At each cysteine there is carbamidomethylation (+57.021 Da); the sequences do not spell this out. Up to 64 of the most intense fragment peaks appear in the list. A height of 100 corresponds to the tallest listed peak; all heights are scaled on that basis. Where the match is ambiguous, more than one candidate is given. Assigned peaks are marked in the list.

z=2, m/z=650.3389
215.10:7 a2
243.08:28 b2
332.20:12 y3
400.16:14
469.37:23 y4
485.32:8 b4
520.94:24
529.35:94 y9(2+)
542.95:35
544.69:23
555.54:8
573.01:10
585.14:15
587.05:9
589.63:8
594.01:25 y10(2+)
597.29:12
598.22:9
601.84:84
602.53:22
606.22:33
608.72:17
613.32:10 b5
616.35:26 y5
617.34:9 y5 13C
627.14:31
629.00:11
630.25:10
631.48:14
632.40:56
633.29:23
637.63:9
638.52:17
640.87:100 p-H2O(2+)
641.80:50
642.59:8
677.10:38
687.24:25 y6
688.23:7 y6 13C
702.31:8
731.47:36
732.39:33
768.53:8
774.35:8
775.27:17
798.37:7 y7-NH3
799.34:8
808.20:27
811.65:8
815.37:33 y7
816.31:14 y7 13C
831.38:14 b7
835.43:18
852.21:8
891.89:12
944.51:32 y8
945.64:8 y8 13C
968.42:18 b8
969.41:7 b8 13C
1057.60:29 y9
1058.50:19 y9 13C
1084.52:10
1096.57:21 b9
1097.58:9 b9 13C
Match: LELEQAFHQGK (high, 99%)
Modifications: none; Molecular formula: C58H90N16O18; Calculated monoisotopic mass: 1298.6619 Da; Mass error: +1.0 ppm; Protein: NAD(P)H dehydrogenase (quinone) (KP509_35G040600, A0A8T2QGB4); Protein positions: 180-190; Order taken from the database: G10-K11

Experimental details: organism=Ceratopteris richardii. Recorded for this sample: run type: fraction series; material: frond extract; extract: native extract, size exclusion chromatography. Digestion of the proteins employed trypsin. Spectra were acquired on Orbitrap Fusion. MS2 resolution: low (0.5 m/z tolerance).